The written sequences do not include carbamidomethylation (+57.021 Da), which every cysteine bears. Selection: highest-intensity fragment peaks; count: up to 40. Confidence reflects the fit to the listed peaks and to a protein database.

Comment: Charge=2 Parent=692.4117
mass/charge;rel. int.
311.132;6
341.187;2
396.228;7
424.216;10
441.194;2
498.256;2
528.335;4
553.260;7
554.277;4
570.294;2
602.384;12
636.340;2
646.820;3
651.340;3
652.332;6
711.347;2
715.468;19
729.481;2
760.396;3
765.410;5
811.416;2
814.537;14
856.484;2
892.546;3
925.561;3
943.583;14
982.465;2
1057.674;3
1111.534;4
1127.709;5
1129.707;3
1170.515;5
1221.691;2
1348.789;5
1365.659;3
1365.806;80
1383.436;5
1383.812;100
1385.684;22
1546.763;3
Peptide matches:
#1 QQALEVIK[hydroxyisobutyryl]QLK (prob. 80%)
#2 QQALEVIKQLK[hydroxyisobutyryl] (prob. 10%)
Source protein: Ribosome maturation protein SBDS (Sbds, P70122) | Position in protein: 152-162 | Taxon: Mus musculus | Measured neutral mass: 1382.809 Da
Fragment annotation (first sequence): [(311.13, "b3-NH3"), (424.22, "b4-NH3"), (553.26, "b5-NH3"), (570.29, "b5"), (602.38, "y4"), (651.34, "b6-H2O"), (652.33, "b6-NH3"), (715.47, "y5"), (765.41, "b7-NH3"), (814.54, "y6"), (925.56, "y7-H2O"), (943.58, "y7"), (1127.71, "y9"), (1383.81, "prec")]

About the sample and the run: The sample was taken from Mus musculus. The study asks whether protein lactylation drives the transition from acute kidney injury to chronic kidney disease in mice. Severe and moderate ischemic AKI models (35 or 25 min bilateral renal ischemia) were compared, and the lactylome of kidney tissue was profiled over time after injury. Conditions of this sample: material: kidney. The digest was prepared with trypsin. Spectra were acquired on timsTOF Pro. Note that fragments of known charge are reported as if singly charged.